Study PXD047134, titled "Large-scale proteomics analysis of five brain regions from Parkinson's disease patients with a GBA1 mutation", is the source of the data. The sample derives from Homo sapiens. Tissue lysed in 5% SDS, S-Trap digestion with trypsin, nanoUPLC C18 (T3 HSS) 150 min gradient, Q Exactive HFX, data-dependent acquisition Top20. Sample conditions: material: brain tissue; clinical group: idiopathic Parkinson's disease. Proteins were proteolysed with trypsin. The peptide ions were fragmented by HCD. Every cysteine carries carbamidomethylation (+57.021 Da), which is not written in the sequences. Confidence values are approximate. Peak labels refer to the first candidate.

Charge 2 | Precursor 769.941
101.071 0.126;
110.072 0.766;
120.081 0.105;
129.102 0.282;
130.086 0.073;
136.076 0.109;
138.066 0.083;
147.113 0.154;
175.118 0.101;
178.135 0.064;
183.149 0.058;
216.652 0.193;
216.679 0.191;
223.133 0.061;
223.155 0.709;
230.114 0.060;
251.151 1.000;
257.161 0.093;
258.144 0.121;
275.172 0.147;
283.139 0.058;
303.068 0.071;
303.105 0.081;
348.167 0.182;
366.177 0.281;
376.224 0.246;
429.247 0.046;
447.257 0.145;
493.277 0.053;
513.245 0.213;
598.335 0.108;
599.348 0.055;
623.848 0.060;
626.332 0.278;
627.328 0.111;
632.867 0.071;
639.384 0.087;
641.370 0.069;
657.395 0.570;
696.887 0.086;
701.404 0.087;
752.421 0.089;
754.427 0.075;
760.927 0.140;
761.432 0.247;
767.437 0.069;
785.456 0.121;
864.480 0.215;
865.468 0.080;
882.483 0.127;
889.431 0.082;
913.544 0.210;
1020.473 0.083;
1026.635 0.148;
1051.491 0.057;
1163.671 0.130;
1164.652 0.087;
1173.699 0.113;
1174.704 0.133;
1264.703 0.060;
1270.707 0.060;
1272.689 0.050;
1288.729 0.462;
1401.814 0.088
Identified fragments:
147.113 → y(1) +K
275.172 → y(2) +Q
376.224 → y(3) +T
447.257 → y(4) +A
657.395 → y(6) +PL
785.456 → y(7) +Q
913.544 → y(8) +K
1026.635 → y(9) +L
1173.699 → y(10) +F
1288.729 → y(11) +D
1401.814 → y(12) +L
701.404 → y(12)²⁺
251.151 → b(2) +HL
366.177 → b(3) +D
513.245 → b(4) +F
626.332 → b(5) +L
754.427 → b(6) +K
882.483 → b(7) +Q
1163.671 → b(10) +PLA
1264.703 → b(11) +T
696.887 → b(12)²⁺ +Q
129.102 → y(1)-H2O
130.086 → y(1)-NH3
257.161 → y(2)-H2O
258.144 → y(2)-NH3
429.247 → y(4)-H2O
639.384 → y(6)-H2O
767.437 → y(7)-H2O
1270.707 → y(11)-H2O
348.167 → b(3)-H2O
864.480 → b(7)-H2O
865.468 → b(7)-NH3
623.848 → b(11)-H2O²⁺
223.155 → a(2)
598.335 → a(5)
760.927 → prec-H2O²⁺
761.432 → prec-NH3²⁺
230.114 → int TQ
101.071 → immonium Q
110.072 → immonium H
120.081 → immonium F
1174.704 → y(10) 13C
Candidate: HLDFLKQPLATQK (confidence 0.99)
Molecular formula: C71H115N19O19 | Monoisotopic mass: 1537.8617 Da | Species: Homo sapiens | Neutral mass: 1537.867 Da | Residues the ladder does not order: P8-L9